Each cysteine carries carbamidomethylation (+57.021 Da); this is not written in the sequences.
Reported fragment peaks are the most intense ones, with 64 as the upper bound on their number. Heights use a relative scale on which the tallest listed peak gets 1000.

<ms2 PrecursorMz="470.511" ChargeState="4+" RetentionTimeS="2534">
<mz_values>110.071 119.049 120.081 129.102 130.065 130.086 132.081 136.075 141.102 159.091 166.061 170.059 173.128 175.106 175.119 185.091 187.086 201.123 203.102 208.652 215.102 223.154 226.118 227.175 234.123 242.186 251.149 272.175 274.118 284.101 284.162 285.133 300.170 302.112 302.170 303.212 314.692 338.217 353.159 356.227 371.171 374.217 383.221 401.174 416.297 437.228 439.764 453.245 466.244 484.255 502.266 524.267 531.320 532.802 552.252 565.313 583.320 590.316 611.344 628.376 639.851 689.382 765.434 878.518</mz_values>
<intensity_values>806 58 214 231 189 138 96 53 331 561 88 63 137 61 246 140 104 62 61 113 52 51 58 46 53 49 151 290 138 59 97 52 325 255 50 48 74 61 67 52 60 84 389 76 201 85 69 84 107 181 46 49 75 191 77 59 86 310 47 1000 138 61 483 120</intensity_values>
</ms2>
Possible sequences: {"IWTTVVDWIHPDLKR": 0.99}
Formula: C89H135N23O22
Theoretical neutral mass: 1878.0152 Da
Explained intensity: 75%
Bonds covered: 12 of 14
Protein: Complement factor I (CFI, P05156)
Position in protein: 392-406
Taxon: Homo sapiens
Observed mass: 1878.015 Da
Residues the ladder does not order: I1-W2
Labelled peaks: 628.376 y5, 110.071 imm(H), 159.091 imm(W), 765.434 y6, 383.221 y6^2, 300.170 b2, 590.316 y9^2, 272.175 a2, 302.112 int DW, 175.119 y1, 416.297 y3, 532.802 y8^2, 484.255 b4-18, 251.149 int IH, 185.091 int TT-18, 274.118 int DW-28, 639.851 y10^2, 173.128 int TV-28, 878.518 y7, 208.652 y3^2, 284.162 int TTV-18, 583.320 b5-18, 437.228 int WIH, 374.217 y6-18^2, 552.252 int DWIH, 531.320 y4, 314.692 y5^2, 439.764 y7^2, 201.123 int TV, 689.382 y11^2, 203.102 int TT, 175.106 int TT-28, 215.102 int VD, 223.154 int IH-28, 302.170 int TTV, 242.186 int LK, 303.212 y2, 611.344 y5-17, 502.266 b4

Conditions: Sample species: Homo sapiens. For these spectra the fragmentation method was HCD.